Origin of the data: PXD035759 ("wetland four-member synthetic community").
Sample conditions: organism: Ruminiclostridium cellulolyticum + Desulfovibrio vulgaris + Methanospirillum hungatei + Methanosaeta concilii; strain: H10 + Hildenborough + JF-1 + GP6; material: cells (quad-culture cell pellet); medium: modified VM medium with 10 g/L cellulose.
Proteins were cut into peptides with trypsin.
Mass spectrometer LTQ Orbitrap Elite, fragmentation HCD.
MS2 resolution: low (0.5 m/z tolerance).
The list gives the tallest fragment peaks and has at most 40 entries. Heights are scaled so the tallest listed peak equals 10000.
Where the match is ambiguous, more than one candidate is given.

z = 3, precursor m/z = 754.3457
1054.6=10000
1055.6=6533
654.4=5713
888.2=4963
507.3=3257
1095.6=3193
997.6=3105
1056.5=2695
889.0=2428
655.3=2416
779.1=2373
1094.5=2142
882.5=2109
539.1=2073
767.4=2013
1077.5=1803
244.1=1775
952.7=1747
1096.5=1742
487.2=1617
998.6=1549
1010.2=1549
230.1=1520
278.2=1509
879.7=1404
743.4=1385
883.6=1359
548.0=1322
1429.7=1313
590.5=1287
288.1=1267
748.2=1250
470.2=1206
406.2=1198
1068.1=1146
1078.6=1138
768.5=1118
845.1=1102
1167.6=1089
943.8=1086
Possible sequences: {"AGDNESMKFNIGDDLFTQMK": 0.99}
PTMs: none; Precursor error: +0.6 ppm; Protein match: Glucanase (Ccel_0732, B8I7V4); Neutral mass: 2260.015 Da; Residues whose order the peaks leave open: G2-D3, S6-M7, K8-N10, M19-K20
Matched peaks: 278.2 y2+ +MK, 406.2 y3+ +Q, 507.3 y4+ +T, 654.4 y5+ +F, 767.4 y6+ +L, 882.5 y7+ +D, 997.6 y8+ +D, 1054.6 y9+ +G, 1167.6 y10+ +I, 779.1 y13++ +KFN, 888.2 y15++ +SM, 952.7 y16++ +E, 1095.6 y19++ +GDN, 244.1 b3+ +AGD, 487.2 b5+ +NE, 1094.5 b10+, 548.0 b10++, 470.2 b5-NH3+, 655.3 y5+ isotope, 768.5 y6+ isotope, 883.6 y7+ isotope, 998.6 y8+ isotope, 1055.6 y9+ isotope